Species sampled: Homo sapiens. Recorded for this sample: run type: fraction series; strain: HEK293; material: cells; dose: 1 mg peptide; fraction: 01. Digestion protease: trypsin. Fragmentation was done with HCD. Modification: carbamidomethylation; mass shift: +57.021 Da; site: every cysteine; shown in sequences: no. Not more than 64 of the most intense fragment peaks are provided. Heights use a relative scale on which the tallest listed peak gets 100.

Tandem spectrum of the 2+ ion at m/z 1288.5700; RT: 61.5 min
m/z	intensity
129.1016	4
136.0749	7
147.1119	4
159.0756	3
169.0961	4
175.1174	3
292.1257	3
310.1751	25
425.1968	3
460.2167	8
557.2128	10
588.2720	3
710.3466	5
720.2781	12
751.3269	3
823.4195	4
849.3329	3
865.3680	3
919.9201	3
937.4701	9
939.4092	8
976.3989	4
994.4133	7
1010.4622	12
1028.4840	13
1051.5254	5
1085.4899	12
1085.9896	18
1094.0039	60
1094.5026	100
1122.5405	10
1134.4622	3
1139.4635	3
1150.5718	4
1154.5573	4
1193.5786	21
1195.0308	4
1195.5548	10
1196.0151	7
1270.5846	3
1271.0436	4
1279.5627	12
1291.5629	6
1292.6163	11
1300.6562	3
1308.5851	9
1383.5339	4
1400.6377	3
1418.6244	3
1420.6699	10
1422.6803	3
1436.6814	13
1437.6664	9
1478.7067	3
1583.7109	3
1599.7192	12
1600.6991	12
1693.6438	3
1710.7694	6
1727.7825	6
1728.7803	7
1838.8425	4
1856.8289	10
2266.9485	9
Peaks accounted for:
y1 +K	147.1119
y2 +Y	310.1751
y3 +D	425.1968
y5 +RE	710.3466
y6 +L	823.4195
y7 +N	937.4701
y8 +N	1051.5254
y9 +A	1122.5405
y10 +A	1193.5786
y11 +D	1308.5851
y12 +Q	1436.6814
y13 +Y	1599.7192
y14 +Q	1727.7825
y18++	1094.0039
y20++ +SD	1195.0308
b6	557.2128
b7 +Y	720.2781
b9 +QQ	976.3989
b10 +Y	1139.4635
y1-H2O	129.1016
y11-NH3	1291.5629
y14-NH3	1710.7694
y15-NH3	1838.8425
y15-NH3++	919.9201
y18-NH3++	1085.4899
a2	159.0756
parent-NH3++	1279.5627
int PA	169.0961
int YQ	292.1257
int PAYQ	460.2167
int PAYQQ	588.2720
immonium Y	136.0749
y18-NH3++ M+1	1085.9896
y18++ M+1	1094.5026
y14 M+1	1728.7803
Candidate: GESDPAYQQYQDAANNLREDYK as its M+1 isotope (65%); alternatively GESDPAYQQYQ(deam)DAANNLREDYK (25%); alternatively something unlisted (10%)
Protein match: Protein disulfide-isomerase A4 (PDIA4, P13667); Residues: 314-335; Organism: Homo sapiens; Measured neutral mass: 2575.125 Da (M+1 peak)